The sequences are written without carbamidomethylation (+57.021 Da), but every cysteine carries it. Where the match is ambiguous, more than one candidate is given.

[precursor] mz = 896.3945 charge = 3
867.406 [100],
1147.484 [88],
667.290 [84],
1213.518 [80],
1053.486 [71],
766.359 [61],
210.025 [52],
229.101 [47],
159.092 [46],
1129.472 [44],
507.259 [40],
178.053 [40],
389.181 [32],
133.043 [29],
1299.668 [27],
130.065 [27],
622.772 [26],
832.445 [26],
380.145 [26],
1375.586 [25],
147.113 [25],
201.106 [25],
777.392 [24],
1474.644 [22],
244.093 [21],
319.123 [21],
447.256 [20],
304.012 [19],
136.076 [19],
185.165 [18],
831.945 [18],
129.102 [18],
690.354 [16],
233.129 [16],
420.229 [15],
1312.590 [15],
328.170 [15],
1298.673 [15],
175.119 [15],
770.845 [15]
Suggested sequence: NETLFHSCSAPMVCWTVCSCLK [0.99]
Theoretical neutral mass: 2686.1470 Da
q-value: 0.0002
Stretches of unproven order: N1-E2, T3-A10, C20-L21
Peak identities: 129.102: y1-H2O; 133.043: immonium C(cam); 147.113: y1; 159.092: immonium W; 201.106: int PM-CO; 229.101: int PM; 244.093: b2; 328.170: int PMV; 420.229: y3; 507.259: y4; 622.772: b11 2+; 667.290: y5; 766.359: y6; 770.845: y12 2+; 867.406: y7; 1053.486: y8; 1129.472: b10-H2O; 1147.484: b10; 1213.518: y9; 1312.590: y10; 1375.586: b12; 1474.644: b13

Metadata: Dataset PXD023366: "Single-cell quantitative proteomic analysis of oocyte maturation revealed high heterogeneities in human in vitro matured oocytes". Species of origin: Homo sapiens. The protease used was trypsin. Data were collected with HCD fragmentation on Q Exactive HF.